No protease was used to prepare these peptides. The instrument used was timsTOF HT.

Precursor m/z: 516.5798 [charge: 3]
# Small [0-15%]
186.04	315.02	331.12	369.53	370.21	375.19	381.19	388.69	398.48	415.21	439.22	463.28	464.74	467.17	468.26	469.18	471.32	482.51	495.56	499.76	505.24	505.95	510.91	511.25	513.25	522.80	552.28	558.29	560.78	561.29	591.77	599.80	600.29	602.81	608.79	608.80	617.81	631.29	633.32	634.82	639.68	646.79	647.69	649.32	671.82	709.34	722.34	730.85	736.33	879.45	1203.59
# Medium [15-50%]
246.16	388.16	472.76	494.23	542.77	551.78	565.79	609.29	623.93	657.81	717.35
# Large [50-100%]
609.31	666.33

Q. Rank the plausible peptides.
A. SENSWSNFKSKHP 99%

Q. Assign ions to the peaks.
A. {"b_3": 331.12, "y_4": 468.26, "y_8++": 472.76, "y_9++": 565.79, "y_10++": 609.31, "y_11-NH3++": 657.81, "y_11++": 666.33, "y_12-NH3++": 722.34, "y_12++": 730.85}